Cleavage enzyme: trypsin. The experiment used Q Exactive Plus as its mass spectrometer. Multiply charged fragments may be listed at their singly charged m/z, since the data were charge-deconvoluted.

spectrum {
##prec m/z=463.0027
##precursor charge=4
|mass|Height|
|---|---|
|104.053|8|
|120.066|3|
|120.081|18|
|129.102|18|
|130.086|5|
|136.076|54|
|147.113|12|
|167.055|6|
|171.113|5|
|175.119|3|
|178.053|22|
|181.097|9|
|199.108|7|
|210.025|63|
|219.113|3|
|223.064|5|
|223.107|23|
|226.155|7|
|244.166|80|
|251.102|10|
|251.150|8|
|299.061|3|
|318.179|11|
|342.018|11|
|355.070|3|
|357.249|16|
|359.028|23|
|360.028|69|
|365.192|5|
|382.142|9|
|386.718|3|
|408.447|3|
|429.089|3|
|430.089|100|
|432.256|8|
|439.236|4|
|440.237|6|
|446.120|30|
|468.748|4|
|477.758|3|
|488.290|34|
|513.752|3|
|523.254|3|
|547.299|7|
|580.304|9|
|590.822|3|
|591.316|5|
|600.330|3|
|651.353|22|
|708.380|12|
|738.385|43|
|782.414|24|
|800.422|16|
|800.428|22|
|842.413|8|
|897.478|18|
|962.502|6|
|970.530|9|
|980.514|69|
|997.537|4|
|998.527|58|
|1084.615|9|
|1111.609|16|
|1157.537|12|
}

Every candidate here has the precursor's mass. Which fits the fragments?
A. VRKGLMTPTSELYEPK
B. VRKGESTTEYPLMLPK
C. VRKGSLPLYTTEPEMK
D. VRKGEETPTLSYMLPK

Choice D, VRKGEETPTLSYMLPK. Matched b and y ions: 2 for A, 4 for B, 1 for C and 10 for D.

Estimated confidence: high, 99%
Matched peaks:
m/z 104.05: imm(M)
m/z 129.10: y1-H2O+
m/z 130.09: y1-NH3+
m/z 136.08: imm(Y)
m/z 147.11: y1+
m/z 171.11: int TP-CO
m/z 181.10: int TP-H2O
m/z 199.11: int TP
m/z 223.11: int SY-CO
m/z 226.16: y2-H2O+
m/z 244.17: y2+
m/z 251.10: int SY
m/z 357.25: y3+
m/z 382.14: int SYM
m/z 440.24: b8-H2O++
m/z 488.29: y4+
m/z 547.30: b10-H2O++
m/z 590.82: b11-H2O++
m/z 591.32: b11-NH3++
m/z 651.35: y5+
m/z 738.39: y6+
m/z 782.41: b7-H2O+
m/z 800.43: b7+
m/z 897.48: b8+
m/z 970.53: a9+
m/z 980.51: b9-H2O+
m/z 998.53: b9+
m/z 1111.61: b10+